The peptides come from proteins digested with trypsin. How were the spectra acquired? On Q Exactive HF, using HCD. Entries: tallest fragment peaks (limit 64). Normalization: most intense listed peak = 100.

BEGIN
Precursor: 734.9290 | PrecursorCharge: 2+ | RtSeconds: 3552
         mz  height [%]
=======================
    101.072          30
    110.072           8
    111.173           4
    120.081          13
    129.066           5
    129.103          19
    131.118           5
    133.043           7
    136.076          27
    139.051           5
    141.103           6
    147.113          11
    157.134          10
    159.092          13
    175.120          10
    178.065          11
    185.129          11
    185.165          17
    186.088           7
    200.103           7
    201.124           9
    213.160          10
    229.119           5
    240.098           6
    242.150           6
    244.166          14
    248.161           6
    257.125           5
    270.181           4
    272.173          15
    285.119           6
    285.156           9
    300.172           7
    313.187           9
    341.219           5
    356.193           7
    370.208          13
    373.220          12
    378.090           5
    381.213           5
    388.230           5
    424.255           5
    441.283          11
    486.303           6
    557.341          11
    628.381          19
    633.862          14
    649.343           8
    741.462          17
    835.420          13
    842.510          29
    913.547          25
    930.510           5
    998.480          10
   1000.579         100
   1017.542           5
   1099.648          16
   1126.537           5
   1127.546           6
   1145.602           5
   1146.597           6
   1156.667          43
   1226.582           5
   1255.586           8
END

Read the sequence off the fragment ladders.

The precursor ion (m/z 734.9290, charge 2+) has a neutral mass of 1467.843 Da.

y series, C-terminal end first, starting from the mass of water plus a proton (19.018):
y1 175.120: +156.102 = R
y2 272.173: +97.053 = P
y3 373.220: +101.047 = T
y4 486.303: +113.083 = L/I
y5 557.341: +71.038 = A
y6 628.381: +71.040 = A
y7 741.462: +113.081 = L/I
y8 842.510: +101.048 = T
y9 913.547: +71.037 = A
y10 1000.579: +87.032 = S
y11 1099.648: +99.069 = V
y12 1156.667: +57.019 = G
Interval from the last y ion to the full peptide (MH+): 312.18 = tentatively R + R

b series (read from the N-terminus; start 1.007, a proton):
b2 185.129: +184.122 = possibly A + L/I
b3 313.187: +128.058 = Q
b4 370.208: +57.021 = G

Together the steps give (184.122 Da)QGVSATLAALTPR, with each open stretch written as its mass. I and L are not distinguished.

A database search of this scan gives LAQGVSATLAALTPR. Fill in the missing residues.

LA weighs 184.121, for the gap of 184.122.
Calculated mass 1467.841 Da; observed 1467.843 Da.

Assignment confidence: firm, 99%
Annotated peaks: immonium Q = 101.072 | a2 = 157.134 | y1 = 175.120 | b2 = 185.129 | int QG = 186.088 | int AQ = 200.103 | int AQG = 257.125 | y2 = 272.173 | int QGV = 285.156 | b3 = 313.187 | y3-NH3 = 356.193 | b4 = 370.208 | y3 = 373.220 | y4 = 486.303 | y5 = 557.341 | y6 = 628.381 | y13-H2O^2 = 633.862 | y7 = 741.462 | y8 = 842.510 | y9 = 913.547 | y10 = 1000.579 | y11 = 1099.648 | y12 = 1156.667